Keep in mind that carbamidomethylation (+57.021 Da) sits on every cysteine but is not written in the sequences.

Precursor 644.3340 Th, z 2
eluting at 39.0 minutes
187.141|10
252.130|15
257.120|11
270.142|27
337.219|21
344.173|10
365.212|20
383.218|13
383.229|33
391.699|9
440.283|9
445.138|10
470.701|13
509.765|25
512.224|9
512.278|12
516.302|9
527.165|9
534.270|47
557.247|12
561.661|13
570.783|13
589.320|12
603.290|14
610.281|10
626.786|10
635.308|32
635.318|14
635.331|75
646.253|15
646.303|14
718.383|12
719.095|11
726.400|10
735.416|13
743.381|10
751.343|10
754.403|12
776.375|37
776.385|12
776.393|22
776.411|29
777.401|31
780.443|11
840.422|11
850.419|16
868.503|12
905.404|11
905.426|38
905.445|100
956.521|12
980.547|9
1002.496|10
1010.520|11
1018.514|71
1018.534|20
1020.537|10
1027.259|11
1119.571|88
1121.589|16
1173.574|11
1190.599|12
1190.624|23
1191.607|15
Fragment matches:
ion	m/z
y5	534.270
y7	776.393
y8	905.445
y9	1018.534
y9^2+	509.765
y10	1119.571
y11	1190.599
b3	270.142
b4	383.229
b5	512.278
b7	754.403
b10	1010.520
y11-NH3	1173.574
b3-H2O	252.130
b4-H2O	365.212
b8-H2O	850.419
a7	726.400
prec-H2O^2+	635.331
y11 isotope	1191.607
Likeliest peptide: PATIEEINAAMK (very high, 99%)
Calculated monoisotopic mass: 1286.6540 Da | Precursor mass error: -0.5 ppm | Bond coverage: 7 of 11 | Organism: Candidatus Lokiarchaeum

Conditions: The origin of the sample is Candidatus Lokiarchaeum ossiferum. Conditions of this sample: material: formaldehyde-crosslinked cell lysate; treatment: anti-Lokiactin antibody pull-down; extract: immunoprecipitation, on-bead digest. Cleavage enzyme: trypsin. Spectra were acquired on timsTOF HT.